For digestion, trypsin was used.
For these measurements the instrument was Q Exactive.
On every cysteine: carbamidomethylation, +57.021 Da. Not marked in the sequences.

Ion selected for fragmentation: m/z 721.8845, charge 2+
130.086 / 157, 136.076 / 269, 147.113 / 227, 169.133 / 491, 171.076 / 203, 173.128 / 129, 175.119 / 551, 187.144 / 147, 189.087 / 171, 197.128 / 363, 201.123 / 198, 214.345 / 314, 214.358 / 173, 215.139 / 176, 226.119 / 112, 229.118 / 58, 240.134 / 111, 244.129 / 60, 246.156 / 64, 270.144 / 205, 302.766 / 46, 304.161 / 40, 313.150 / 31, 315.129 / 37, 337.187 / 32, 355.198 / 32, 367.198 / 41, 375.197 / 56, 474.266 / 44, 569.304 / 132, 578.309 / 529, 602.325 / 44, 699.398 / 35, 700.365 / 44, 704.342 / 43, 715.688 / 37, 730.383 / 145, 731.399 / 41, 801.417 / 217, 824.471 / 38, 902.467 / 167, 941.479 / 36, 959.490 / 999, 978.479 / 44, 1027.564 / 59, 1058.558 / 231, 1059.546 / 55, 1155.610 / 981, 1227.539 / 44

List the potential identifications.
STVPVGTAQQVAER
Confidence: confident

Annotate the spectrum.
- 959.490: y9
- 1155.610: y11
- 175.119: y1
- 578.309: y11 2+
- 169.133: internal VP-CO
- 197.128: internal VP
- 1058.558: y10
- 801.417: y7
- 270.144: b3-H2O
- 171.076: b2-H2O
- 201.123: internal TV
- 189.087: b2
- 902.467: y8
- 730.383: y6
- 569.304: y11-H2O 2+
- 173.128: internal TV-CO
- 375.197: y3
- 602.325: y5
- 474.266: y4
- 367.198: b4-H2O
- 304.161: y2
- 941.479: y9-H2O
- 355.198: internal PVGT

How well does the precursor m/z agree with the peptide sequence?
Referenced to the computed m/z of 721.8835, the error is +1.3 ppm.

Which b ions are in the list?
b2.